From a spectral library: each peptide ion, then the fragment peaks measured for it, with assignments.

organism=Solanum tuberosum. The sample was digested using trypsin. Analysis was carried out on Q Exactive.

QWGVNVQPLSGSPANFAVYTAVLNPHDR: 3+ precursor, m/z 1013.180
101.075	19	?
110.073	19	immonium H
120.082	51	immonium F
129.100	56	?
130.073	29	?
136.077	41	immonium Y
141.094	14	?
147.109	20	?
157.103	19	?
159.089	22	immonium W
169.102	27	?
173.113	22	?
175.119	54	y1
183.133	28	?
185.131	17	?
186.116	33	?
187.098	22	?
201.117	26	?
211.135	22	?
213.130	15	?
214.117	36	internal VN
226.118	15	internal QP
228.137	21	?
235.124	14	?
249.065	17	?
267.073	15	?
270.127	19	?
271.138	36	internal GVN
283.141	44	internal PAN
287.151	26	a2
290.145	14	y2
298.146	24	?
315.147	23	b2
342.184	24	?
355.152	21	?
370.203	16	?
372.168	24	b3
399.169	29	?
426.214	41	?
430.225	29	?
442.229	19	internal PLSGS
453.225	15	b4-H2O
454.214	35	b4-NH3
471.236	17	b4
498.238	30	?
501.245	14	internal PANFA
524.259	100	y4
568.252	33	b5-NH3
638.300	64	y5
667.320	68	b6-NH3
684.345	21	b6
724.361	16	?
751.384	62	y6
794.389	39	b7-H2O
795.378	18	b7-NH3
812.404	36	b7
850.455	46	y7
871.432	22	?
921.491	47	y8
1022.538	62	b9
1113.572	17	y21^2
1185.602	66	y10
1284.670	29	y11
1355.707	18	y12
Posterior probability: 0.99